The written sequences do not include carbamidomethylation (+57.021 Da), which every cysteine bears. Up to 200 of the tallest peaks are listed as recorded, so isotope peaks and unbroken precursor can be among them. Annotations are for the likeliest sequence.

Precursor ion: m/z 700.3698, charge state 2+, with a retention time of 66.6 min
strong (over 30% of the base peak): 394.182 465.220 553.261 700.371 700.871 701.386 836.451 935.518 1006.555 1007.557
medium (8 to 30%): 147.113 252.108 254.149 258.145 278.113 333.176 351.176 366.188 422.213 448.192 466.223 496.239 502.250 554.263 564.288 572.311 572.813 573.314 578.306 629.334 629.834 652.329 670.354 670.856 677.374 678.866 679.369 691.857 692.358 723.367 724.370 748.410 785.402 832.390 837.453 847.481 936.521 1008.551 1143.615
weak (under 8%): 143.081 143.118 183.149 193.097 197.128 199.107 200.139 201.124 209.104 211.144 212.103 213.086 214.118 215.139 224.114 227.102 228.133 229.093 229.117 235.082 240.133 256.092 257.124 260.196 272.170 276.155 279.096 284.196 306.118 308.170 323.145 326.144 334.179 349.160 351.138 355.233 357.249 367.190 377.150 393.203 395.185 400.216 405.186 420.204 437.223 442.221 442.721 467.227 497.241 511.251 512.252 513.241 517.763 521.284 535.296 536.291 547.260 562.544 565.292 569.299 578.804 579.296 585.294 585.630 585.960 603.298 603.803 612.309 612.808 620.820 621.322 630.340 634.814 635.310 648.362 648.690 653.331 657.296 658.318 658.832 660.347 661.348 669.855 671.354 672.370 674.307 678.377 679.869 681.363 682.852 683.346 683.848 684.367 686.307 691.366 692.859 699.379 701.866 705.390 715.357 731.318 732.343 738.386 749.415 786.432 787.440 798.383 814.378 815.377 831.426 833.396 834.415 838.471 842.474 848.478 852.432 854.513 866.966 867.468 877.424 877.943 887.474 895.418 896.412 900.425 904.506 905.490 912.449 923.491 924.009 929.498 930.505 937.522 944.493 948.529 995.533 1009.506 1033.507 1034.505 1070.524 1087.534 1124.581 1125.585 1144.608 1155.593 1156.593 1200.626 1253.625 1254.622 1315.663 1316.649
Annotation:
143.081	b1
147.113	y1
209.104	int. HA
224.114	int. NH-CO
228.133	int. AVG
252.108	int. NH
257.124	b2
258.145	y2-H2O
276.155	y2
278.113	int. GYG
284.196	int. AVL
308.170	int. HAV
323.145	int. NHA
333.176	y3
334.179	y3 isotope
355.233	int. AVLA
366.188	a3
367.190	a3 isotope
394.182	b3
395.185	b3 isotope
422.213	int. NHAV
437.223	a4
448.192	b4-NH3
465.220	b4
466.223	b4 isotope
467.227	b4 2nd isotope
496.239	y4
497.241	y4 isotope
536.291	a5
547.260	b5-NH3
553.261	y5
554.263	y5 isotope
564.288	b5
565.292	b5 isotope
572.311	y11 2+
572.813	y11 2+ isotope
573.314	y11 2+ 2nd isotope
620.820	y12-NH3 2+
621.322	y12-NH3 2+ isotope
629.334	y12 2+
629.834	y12 2+ isotope
630.340	y12 2+ 2nd isotope
652.329	y6
653.331	y6 isotope
660.347	b6-NH3
677.374	b6
678.377	b6 isotope
691.366	parent-H2O 2+
691.857	parent-NH3 2+
692.358	parent-NH3 2+ isotope
692.859	parent-NH3 2+ 2nd isotope
700.371	parent 2+
700.871	parent 2+ isotope
723.367	y7
724.370	y7 isotope
748.410	b7
749.415	b7 isotope
836.451	y8
837.453	y8 isotope
847.481	b8
848.478	b8 isotope
887.474	b9-NH3
904.506	b9
935.518	y9
936.521	y9 isotope
937.522	y9 2nd isotope
1006.555	y10
1007.557	y10 isotope
1124.581	b11
1125.585	b11 isotope
1143.615	y11
1253.625	b12
1254.622	b12 isotope
Shortlist: {"(carb)-VNHAVLAVGYGEK": "almost certain"}
Modifications: carbamylation on the N-terminus
Elemental formula: C62H98N18O19
Calculated mass: 1398.7256 Da
Bond coverage: 12 of 12
Source protein: Pro-cathepsin H (CTSH, P09668)
Residues: 279-291
Precursor neutral mass: 1398.725 Da

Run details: This sample is of Homo sapiens origin. Conditions of this sample: strain: NB4; material: cells; medium: RPMI-1640; method: label-free nanoLC-MS/MS, Q Exactive, Top10 HCD. Proteolysis: trypsin. The technique used to fragment the peptides was HCD.